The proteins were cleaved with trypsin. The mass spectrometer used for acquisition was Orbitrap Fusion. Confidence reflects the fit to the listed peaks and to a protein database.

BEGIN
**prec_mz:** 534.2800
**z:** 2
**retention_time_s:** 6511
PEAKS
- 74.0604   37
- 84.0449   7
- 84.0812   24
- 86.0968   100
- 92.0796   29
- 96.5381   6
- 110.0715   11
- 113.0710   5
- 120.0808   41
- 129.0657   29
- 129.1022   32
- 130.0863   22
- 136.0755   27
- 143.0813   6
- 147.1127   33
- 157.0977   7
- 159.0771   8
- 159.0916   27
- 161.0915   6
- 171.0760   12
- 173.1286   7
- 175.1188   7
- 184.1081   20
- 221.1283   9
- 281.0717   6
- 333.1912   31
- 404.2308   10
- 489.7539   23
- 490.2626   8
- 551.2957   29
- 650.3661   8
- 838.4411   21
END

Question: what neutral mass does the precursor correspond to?
The neutral mass is 1066.545 Da, from (m/z − 1.00728) × 2.

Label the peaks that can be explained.
Imm-T (74.0604); Imm-K-17 (84.0812); Imm-F (120.0808); b2 (129.0657); y1-18 (129.1022); y1-17 (130.0863); y1 (147.1127); internal GT (159.0771); Imm-W (159.0916); y2 (333.1912); y3 (404.2308); y9-18^2+ (489.7539); y4 (551.2957); y5 (650.3661); y7 (838.4411)

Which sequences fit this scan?
AGTSTVFAWK (prob. 0.99)